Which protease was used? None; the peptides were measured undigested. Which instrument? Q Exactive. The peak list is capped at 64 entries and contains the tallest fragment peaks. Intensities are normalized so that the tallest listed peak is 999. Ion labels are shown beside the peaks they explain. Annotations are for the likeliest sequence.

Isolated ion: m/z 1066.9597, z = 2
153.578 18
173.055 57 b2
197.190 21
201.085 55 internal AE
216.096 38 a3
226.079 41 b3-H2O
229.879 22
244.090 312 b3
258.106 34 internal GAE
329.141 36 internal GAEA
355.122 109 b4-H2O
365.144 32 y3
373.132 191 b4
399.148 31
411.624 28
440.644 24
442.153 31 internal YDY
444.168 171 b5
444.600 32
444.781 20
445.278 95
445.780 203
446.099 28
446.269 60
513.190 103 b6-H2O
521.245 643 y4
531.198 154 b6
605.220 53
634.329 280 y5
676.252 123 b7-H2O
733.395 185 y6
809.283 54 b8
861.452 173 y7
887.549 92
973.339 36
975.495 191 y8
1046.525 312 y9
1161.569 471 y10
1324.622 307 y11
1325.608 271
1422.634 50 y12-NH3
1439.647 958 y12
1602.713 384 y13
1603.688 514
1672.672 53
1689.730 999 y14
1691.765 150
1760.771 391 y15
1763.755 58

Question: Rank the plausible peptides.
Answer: DGAEASYDYDANQVIRNTM (0.99)

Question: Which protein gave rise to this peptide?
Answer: CalciTonin/Diuretic Hormone 31 (ctdh-1, Q23455), residues 45 to 63.

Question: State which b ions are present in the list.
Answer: b2, b3, b4, b5, b6 and b8.

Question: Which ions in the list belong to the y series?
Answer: y3, y4, y5, y6, y7, y8, y9, y10, y11, y12, y13, y14 and y15.